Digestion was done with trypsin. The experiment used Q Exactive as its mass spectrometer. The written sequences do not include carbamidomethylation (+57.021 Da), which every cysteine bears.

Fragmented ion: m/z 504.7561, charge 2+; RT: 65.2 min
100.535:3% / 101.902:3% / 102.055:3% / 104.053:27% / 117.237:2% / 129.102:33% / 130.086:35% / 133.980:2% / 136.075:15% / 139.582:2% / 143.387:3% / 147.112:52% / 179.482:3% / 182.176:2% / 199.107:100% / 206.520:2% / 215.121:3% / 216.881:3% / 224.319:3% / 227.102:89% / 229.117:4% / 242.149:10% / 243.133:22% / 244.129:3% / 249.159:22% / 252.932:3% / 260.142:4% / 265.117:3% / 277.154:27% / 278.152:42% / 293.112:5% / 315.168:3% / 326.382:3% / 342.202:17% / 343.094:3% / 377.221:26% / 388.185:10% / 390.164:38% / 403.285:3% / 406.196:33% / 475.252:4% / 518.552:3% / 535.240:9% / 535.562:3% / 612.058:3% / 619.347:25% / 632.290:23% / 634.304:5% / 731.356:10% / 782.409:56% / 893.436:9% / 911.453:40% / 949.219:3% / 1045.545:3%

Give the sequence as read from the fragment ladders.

The precursor ion (m/z 504.7561, charge 2+) has a neutral mass of 1007.498 Da.

Start at 19.018 (water plus a proton) and follow the y series from the C-terminus:
y1 147.112: +128.094 = K
y2 278.152: +131.040 = M
y3 377.221: +99.069 = V
y5 619.347: +242.126 = a gap (could be E + L/I, or K + N, in either order)
y6 782.409: +163.062 = Y
y7 911.453: +129.044 = E
How far from the last y ion to MH+? 97.05 = P

b-ion ladder, read starting at the N-terminus, from a single proton (1.007):
b2 227.102: +226.095 = a gap (could be E + P, in either order)
b3 390.164: +163.062 = Y
b5 632.290: +242.126 = a gap (could be E + L/I, or K + N, in either order)
b6 731.356: +99.066 = V
What remains between the final b ion and the whole peptide (MH+, less water)? 259.14 = a gap (could be K + M, in either order)

Partial sequence: PEY[242.126 Da]VMK.

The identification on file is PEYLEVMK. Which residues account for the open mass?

LE weighs 242.127, for the gap of 242.126.
The whole peptide comes to 1007.500 Da, against 1007.498 measured.

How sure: high
Fragment assignments: 147.112 -> y1 +K, 278.152 -> y2 +M, 377.221 -> y3 +V, 619.347 -> y5 +LE, 782.409 -> y6 +Y, 911.453 -> y7 +E, 227.102 -> b2 +PE, 390.164 -> b3 +Y, 632.290 -> b5 +LE, 731.356 -> b6 +V, 129.102 -> y1-18, 130.086 -> y1-17, 260.142 -> y2-18, 893.436 -> y7-18, 199.107 -> a2, 229.117 -> internal EV, 243.133 -> internal LE, 249.159 -> internal YL-28, 265.117 -> internal EY-28, 277.154 -> internal YL, 293.112 -> internal EY, 342.202 -> internal LEV, 388.185 -> internal EYL-18, 406.196 -> internal EYL, 535.240 -> internal EYLE, 102.055 -> Imm-E, 104.053 -> Imm-M, 136.075 -> Imm-Y